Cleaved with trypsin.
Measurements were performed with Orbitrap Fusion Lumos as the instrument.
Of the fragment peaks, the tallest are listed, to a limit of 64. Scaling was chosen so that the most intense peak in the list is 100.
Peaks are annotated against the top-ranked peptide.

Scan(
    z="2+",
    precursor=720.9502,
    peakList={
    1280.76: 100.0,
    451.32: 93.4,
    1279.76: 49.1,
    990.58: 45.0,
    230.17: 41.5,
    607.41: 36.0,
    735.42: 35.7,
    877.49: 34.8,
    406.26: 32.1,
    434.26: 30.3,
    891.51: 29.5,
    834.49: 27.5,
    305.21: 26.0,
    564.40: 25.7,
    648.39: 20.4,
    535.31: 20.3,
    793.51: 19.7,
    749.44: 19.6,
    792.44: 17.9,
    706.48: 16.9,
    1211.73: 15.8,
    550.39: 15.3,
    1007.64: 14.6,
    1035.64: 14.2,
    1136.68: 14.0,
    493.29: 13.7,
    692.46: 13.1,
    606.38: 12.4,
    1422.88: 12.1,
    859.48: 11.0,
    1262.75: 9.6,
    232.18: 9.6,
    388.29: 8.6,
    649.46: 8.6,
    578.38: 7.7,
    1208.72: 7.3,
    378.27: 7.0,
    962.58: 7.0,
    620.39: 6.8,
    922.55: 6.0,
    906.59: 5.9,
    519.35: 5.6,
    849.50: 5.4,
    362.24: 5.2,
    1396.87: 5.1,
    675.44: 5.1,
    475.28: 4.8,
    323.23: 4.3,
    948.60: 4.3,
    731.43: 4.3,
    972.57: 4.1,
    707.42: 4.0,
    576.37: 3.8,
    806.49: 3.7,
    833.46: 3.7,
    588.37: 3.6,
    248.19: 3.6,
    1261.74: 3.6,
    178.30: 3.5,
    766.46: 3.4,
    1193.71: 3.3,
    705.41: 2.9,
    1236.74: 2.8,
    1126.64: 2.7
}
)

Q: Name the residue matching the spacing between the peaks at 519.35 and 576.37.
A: Gap 57.02: glycine (G), residue mass 57.02.

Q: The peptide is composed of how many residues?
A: Its length is 8 residues.

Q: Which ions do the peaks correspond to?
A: 451.32: y1, 990.58: b7, 406.26: b1, 891.51: b6, 305.21: tag ion, 792.44: b5, 550.39: y2, 1035.64: y7, 649.46: y3, 378.27: a1, 962.58: a7, 922.55: y6, 519.35: b2, 972.57: b7-H2O, 576.37: b3

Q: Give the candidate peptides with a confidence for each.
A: [+304.2071]-TLGTDVVK[+304.2071], probability 85%; or [+304.2071]-TELTQIK[+304.2071], probability 5%

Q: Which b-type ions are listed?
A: b1, b2, b3, b5, b6 and b7.

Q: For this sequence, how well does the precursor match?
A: The m/z calculates to 720.9495, so the error is +1.0 ppm.